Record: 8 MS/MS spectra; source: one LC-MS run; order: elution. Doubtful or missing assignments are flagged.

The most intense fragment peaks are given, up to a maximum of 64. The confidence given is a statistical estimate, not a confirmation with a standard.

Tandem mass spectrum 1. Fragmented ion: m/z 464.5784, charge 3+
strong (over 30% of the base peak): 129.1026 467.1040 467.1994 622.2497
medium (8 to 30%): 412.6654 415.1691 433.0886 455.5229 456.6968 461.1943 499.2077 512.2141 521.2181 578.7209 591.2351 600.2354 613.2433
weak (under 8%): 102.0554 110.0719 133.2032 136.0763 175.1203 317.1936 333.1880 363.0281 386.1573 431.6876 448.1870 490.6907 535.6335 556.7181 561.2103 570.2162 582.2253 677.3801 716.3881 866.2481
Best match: unidentified

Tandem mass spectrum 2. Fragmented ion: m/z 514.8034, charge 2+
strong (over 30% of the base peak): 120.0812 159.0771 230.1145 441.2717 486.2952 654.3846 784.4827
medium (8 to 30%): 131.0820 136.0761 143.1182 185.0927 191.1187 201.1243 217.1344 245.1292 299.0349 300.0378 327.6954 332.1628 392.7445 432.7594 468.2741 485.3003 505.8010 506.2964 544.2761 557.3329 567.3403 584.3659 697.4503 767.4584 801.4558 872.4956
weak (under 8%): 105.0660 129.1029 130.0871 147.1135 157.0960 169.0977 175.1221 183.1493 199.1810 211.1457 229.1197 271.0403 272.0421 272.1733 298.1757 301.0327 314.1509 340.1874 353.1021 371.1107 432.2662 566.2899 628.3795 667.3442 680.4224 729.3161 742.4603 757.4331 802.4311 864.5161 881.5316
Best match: no peptide assigned

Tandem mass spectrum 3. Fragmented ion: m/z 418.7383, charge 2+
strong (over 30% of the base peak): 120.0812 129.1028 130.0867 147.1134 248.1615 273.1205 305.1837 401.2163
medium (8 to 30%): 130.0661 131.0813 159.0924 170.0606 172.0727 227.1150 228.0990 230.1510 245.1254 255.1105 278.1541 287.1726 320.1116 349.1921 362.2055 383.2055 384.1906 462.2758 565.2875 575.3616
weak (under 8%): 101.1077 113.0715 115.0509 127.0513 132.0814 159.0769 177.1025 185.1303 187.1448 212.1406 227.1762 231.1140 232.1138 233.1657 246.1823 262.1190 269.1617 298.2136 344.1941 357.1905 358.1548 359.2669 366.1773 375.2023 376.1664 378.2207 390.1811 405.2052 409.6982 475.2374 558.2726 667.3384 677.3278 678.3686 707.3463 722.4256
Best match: GGFIIAMK
Assignment confidence: near certain
Modifications: none; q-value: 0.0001; From protein: Isocitrate dehydrogenase [NADP] (IDP3, P53982); Position in protein: 263-270; Residues whose order the peaks leave open: none
Assigned peaks: 147.1134 (y1) | 129.1028 (y1-H2O) | 120.0812 (imm(F)) | 130.0867 (y1-NH3) | 462.2758 (y4) | 575.3616 (y5) | 278.1541 (y2) | 349.1921 (y3) | 115.0509 (b2) | 262.1190 (b3) | 375.2023 (b4) | 298.2136 (int. IIA) | 101.1077 (imm(K)) | 357.1905 (b4-H2O) | 722.4256 (y6)

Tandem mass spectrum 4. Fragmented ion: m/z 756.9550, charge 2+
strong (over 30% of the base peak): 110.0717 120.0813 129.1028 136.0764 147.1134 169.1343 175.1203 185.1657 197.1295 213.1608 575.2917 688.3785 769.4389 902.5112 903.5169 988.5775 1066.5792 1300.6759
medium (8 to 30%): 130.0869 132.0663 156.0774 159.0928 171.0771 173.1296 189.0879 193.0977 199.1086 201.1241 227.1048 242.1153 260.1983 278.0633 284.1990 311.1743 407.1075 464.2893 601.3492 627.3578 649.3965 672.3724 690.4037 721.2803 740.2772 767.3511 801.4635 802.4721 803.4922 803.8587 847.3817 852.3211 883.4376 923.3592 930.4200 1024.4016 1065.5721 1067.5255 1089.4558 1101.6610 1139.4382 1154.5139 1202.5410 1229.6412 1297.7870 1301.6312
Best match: KSPVINALTSEILK
Assignment confidence: very likely
Modifications: none; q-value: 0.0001; From protein: Lon protease homolog, mitochondrial (PIM1, P36775); Position in protein: 391-404; Residues whose order the peaks leave open: K1-S2, P3-V4, N6-A7, T9-I12
Assigned peaks: 129.1028 (y1-H2O) | 147.1134 (y1) | 988.5775 (y9) | 1101.6610 (y10) | 649.3965 (y12++) | 130.0869 (y1-NH3) | 1297.7870 (y12) | 627.3578 (b12++) | 690.4037 (y6) | 260.1983 (y2) | 803.4922 (y7) | 199.1086 (b2-NH3)

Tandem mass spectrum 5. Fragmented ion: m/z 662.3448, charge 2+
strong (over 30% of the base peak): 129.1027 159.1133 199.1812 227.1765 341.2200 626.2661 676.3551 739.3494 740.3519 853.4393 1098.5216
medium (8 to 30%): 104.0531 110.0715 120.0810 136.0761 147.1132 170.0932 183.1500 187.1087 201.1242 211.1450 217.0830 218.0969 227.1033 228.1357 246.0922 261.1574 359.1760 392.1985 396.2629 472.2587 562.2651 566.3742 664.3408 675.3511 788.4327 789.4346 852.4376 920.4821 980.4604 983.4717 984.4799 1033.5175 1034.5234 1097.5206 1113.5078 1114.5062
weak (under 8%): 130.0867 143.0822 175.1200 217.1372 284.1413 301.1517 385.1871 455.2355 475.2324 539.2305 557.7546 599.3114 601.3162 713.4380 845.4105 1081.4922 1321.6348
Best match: LLNMILSM(+15.99)MNK
Assignment confidence: very likely
Modifications: oxidation on M8; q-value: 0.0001; From protein: Small ribosomal subunit protein uS3m (VAR1, P02381); Position in protein: 5-15; Residues whose order the peaks leave open: none
Assigned peaks: 199.1812 (a2) | 341.2200 (b3) | 227.1765 (b2) | 739.3494 (y6) | 129.1027 (y1-H2O) | 626.2661 (y5) | 359.1760 (int. LNM) | 675.3511 (y6-CH4SO) | 852.4376 (y7) | 261.1574 (y2) | 472.2587 (b4) | 562.2651 (y5-CH4SO) | 983.4717 (y8) | 147.1132 (y1) | 788.4327 (y7-CH4SO) | 1097.5206 (y9) | 1033.5175 (y9-CH4SO) | 392.1985 (y3) | 104.0531 (imm(M)) | 539.2305 (y4) | 130.0867 (y1-NH3) | 475.2324 (y4-CH4SO) | 455.2355 (b4-NH3)

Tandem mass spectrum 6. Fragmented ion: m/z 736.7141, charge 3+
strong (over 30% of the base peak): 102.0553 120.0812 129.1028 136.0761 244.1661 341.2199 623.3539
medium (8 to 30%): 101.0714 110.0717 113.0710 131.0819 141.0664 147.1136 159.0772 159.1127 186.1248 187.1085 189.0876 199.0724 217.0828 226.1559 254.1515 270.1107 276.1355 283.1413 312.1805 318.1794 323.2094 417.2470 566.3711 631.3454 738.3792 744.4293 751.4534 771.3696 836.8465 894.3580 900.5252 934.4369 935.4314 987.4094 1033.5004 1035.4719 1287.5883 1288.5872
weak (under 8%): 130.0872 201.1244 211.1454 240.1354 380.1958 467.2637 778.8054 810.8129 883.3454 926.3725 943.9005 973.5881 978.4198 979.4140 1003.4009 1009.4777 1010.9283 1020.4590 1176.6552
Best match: KQPTSNDYVFQGVIDVVNGK
Assignment confidence: very likely
Modifications: none; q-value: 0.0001; From protein: Ribosome-releasing factor 2, mitochondrial (MEF2, P39677); Position in protein: 203-222; Residues whose order the peaks leave open: K1-D7, F10-Q11, G12-V13, D15-V16, N18-G19
Assigned peaks: 120.0812 (imm(F)) | 136.0761 (imm(Y)) | 129.1028 (y1-H2O) | 900.5252 (y9) | 1033.5004 (b9) | 101.0714 (imm(Q)) | 744.4293 (y7) | 934.4369 (b8) | 631.3454 (y6) | 147.1136 (y1) | 771.3696 (b7) | 318.1794 (y3) | 186.1248 (y2-H2O) | 187.1085 (y2-NH3) | 417.2470 (y4) | 130.0872 (y1-NH3) | 240.1354 (b2-NH3)

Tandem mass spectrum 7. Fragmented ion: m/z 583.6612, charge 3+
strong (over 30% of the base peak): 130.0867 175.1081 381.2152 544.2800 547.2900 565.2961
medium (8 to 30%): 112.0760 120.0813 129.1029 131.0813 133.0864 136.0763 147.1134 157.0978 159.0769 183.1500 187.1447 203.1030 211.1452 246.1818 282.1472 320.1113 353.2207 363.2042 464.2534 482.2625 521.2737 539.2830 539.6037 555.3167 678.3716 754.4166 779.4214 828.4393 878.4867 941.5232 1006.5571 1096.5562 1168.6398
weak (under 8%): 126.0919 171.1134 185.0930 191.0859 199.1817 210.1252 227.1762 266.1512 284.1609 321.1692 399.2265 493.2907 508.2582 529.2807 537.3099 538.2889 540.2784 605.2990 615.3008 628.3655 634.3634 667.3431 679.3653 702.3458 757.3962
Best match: DGVPLVPDHLMTTIIK
Assignment confidence: very likely
Modifications: none; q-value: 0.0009; From protein: tRNA pseudouridine(31) synthase (PUS6, P53294); Position in protein: 68-83; Residues whose order the peaks leave open: D1-V3, P4-L5, P7-T13
Assigned peaks: 130.0867 (y1-NH3) | 147.1134 (y1) | 482.2625 (b5) | 129.1029 (y1-H2O) | 464.2534 (b5-H2O) | 1168.6398 (y10) | 187.1447 (y3++) | 634.3634 (y11++) | 493.2907 (y13+++)

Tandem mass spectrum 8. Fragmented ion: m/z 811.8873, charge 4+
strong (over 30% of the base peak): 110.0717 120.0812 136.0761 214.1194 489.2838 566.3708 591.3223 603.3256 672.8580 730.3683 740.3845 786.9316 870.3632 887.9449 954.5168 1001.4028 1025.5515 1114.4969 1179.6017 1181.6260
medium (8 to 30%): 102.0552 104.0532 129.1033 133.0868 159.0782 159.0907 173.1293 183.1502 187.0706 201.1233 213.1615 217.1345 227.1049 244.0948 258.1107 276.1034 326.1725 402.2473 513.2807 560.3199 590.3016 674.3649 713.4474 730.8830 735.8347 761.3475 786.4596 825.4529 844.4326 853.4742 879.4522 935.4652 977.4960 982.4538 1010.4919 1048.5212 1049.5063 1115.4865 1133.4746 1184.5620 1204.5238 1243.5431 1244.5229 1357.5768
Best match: DAAMVHNMMIENLSDLDYGVATIHSNNLR
Assignment confidence: near certain
Modifications: none; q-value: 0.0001; From protein: MIOREX complex component 12 (MRX12, P47084); Position in protein: 74-102; Residues whose order the peaks leave open: D1-A2, M4-M8, D15-L16, G19-V20, S25-N26, N27-R29
Assigned peaks: 1001.4028 (b9) | 740.3845 (y6) | 887.9449 (y16++) | 1181.6260 (y11) | 1025.5515 (y9) | 870.3632 (b8) | 110.0717 (imm(H)) | 954.5168 (y8) | 1114.4969 (b10) | 730.3683 (y13++) | 603.3256 (y5) | 672.8580 (y12++) | 591.3223 (y11++) | 136.0761 (imm(Y)) | 844.4326 (y15++) | 104.0532 (imm(M)) | 853.4742 (y7) | 1243.5431 (b11) | 102.0552 (imm(E)) | 258.1107 (b3) | 159.0782 (a2) | 201.1233 (int. LS) | 173.1293 (int. LS-CO) | 187.0706 (b2) | 1357.5768 (b12) | 244.0948 (int. EN) | 402.2473 (y3) | 735.8347 (b13++) | 513.2807 (y9++)

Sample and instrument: Organism(s): Saccharomyces cerevisiae. The study screens AMPylated (and phosphorylated) proteins in yeast mitochondria from wild-type cells and cells lacking the SelO-family AMPylase Fmp40. Percoll-purified mitochondria from both strains were analysed label-free, alongside Trx3-myc pull-downs from both backgrounds. A role for Atp16 serine 29 modification in ATP synthase coupling was then tested with point mutants. Conditions of this sample: material: mitochondria; method: Orbitrap Exploris 480, DDA positive mode. Enzyme used for proteolysis: trypsin.